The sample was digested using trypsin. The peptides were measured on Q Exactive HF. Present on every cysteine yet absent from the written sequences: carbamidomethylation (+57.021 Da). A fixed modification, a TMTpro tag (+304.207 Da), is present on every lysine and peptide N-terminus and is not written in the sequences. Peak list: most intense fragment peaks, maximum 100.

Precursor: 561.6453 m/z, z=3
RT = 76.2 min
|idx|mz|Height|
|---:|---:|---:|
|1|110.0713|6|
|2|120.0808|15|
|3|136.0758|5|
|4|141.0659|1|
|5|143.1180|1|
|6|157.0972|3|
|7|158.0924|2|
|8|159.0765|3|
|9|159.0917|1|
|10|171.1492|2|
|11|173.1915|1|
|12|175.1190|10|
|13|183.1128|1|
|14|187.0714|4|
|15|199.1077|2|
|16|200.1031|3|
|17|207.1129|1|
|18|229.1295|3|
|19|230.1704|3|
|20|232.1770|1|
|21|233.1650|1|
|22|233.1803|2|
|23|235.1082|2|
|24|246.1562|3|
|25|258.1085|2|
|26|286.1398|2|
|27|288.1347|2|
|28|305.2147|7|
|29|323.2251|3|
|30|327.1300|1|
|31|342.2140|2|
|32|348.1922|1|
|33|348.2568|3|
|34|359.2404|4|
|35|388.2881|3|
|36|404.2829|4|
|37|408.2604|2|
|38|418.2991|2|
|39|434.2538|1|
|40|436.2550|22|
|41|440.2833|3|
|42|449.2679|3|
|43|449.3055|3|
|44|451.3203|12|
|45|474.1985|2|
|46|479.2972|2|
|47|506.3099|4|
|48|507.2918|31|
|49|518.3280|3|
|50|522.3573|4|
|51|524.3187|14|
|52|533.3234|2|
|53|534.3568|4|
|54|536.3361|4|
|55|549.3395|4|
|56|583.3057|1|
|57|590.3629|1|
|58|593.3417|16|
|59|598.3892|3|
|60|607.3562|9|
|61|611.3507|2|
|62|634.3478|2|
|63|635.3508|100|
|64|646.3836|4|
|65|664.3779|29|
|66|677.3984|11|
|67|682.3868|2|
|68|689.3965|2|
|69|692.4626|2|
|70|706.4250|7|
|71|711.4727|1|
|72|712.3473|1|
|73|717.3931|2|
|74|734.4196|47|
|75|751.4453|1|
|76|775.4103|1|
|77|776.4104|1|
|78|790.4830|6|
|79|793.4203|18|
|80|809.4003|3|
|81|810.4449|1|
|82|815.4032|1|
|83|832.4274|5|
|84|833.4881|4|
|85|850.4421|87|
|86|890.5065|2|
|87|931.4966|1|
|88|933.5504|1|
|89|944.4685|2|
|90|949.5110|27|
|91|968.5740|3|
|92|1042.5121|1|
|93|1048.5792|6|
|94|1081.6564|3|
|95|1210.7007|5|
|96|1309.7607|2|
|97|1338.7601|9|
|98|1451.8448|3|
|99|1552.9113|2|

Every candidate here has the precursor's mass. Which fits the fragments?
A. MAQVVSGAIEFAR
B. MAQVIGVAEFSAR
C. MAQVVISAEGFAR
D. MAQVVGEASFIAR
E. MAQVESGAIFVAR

Candidate D.

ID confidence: very strong
Marked peaks:
120.0808: F immonium
141.0659: internal AS-H2O
157.0972: internal VG
158.0924: y1-NH3
159.0765: internal AS
175.1190: y1
187.0714: internal GE
200.1031: internal AQ
207.1129: internal SF-CO
229.1295: y2-NH3
235.1082: internal SF
246.1562: y2
258.1085: internal GEA
286.1398: internal VGE
305.2147: whole tag
342.2140: y3-NH3
348.1922: internal SFI
359.2404: y3
408.2604: a1
436.2550: b1
479.2972: a2
506.3099: y4
507.2918: b2
593.3417: y5
607.3562: a3
635.3508: b3
664.3779: y6
706.4250: a4
717.3931: b4-NH3
734.4196: b4
775.4103: y7-H2O
793.4203: y7
832.4274: y8-H2O
833.4881: b5
850.4421: y8
890.5065: b6
931.4966: y9-H2O
949.5110: y9
1048.5792: y10